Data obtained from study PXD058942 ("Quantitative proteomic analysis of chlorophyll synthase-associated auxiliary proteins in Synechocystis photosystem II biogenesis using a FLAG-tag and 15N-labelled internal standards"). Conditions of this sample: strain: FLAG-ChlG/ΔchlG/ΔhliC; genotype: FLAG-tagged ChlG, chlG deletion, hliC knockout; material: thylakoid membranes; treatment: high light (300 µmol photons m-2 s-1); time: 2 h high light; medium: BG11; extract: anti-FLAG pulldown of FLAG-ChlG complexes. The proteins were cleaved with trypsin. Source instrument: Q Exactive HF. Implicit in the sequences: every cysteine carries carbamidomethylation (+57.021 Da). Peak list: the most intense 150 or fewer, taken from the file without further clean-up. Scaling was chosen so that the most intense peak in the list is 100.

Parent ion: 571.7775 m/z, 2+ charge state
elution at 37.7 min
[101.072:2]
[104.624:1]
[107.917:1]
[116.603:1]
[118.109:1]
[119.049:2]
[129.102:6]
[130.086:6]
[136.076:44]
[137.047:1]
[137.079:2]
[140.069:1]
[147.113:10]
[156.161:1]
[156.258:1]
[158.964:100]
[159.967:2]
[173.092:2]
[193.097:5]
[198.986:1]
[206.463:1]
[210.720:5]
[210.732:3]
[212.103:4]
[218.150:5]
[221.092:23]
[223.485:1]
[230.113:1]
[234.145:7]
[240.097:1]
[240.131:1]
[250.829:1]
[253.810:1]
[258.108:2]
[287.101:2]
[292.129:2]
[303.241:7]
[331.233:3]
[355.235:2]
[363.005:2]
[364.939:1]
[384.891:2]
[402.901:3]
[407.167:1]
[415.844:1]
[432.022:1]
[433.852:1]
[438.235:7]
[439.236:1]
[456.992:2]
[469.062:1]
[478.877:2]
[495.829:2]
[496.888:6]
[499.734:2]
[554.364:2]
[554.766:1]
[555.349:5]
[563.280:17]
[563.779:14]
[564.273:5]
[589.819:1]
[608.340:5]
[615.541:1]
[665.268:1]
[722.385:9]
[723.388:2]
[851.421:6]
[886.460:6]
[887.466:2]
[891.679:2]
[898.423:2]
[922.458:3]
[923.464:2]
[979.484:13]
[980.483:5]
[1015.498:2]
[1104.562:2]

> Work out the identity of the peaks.
y1-H2O 129.102
y1-NH3 130.086
immonium Y 136.076
immonium Y M+1 137.079
y1 147.113
a2 193.097
b2 221.092
y2 234.145
internal-GAE-H2O 240.097
internal-GAE 258.108
b3 292.129
y4 438.235
y4 M+1 439.236
y6 608.340
y7 722.385
y7 M+1 723.388
y8 851.421
y9 922.458
y9 M+1 923.464
y10 979.484
y10 M+1 980.483

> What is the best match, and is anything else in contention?
YGAENGLGFSK
Probability: 99%
Competing matches: n/a

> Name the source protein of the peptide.
Photosystem II reaction center Psb28 protein (psb28, Q55356), residues 100 to 110.

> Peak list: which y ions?
y1, y2, y4, y6, y7, y8, y9 and y10.